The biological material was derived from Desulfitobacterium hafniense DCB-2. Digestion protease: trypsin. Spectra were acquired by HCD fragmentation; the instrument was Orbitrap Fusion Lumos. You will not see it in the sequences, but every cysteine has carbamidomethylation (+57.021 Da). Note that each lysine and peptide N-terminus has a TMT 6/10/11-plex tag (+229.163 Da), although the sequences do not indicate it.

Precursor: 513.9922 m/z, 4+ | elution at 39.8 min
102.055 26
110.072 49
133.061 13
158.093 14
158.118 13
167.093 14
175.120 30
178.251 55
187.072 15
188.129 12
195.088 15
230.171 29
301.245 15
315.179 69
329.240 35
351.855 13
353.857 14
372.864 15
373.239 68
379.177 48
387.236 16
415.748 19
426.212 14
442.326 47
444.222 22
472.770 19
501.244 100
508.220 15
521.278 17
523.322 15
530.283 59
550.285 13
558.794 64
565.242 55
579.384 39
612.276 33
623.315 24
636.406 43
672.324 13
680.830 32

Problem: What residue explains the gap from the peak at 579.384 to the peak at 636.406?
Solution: That is a gap of 57.022, so it matches glycine (G) (residue mass 57.021).

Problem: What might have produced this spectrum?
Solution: VIHGHGNN[+0.9840]GEDQGEGM[+15.9949]R (very likely, 95%)

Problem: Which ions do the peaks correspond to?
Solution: y1 at 175.120; y3 at 379.177; y4 at 508.220; y5 at 565.242; b1 at 329.240; b2 at 442.326; b3 at 579.384; b4 at 636.406; b5++ at 387.236; b6++ at 415.748; b7++ at 472.770; b8++ at 530.283; b8+++ at 353.857; b9++ at 558.794; b9+++ at 372.864; b10++ at 623.315; b11++ at 680.830; y1-NH3 at 158.093; y3-CH4SO at 315.179; y4-CH4SO at 444.222; y5-CH4SO at 501.244; b8-H2O++ at 521.278; b9-NH3++ at 550.285; a1 at 301.245; internal HG-CO at 167.093; internal GE at 187.072; internal HG at 195.088; imm E at 102.055; imm H at 110.072; intact tag at 230.171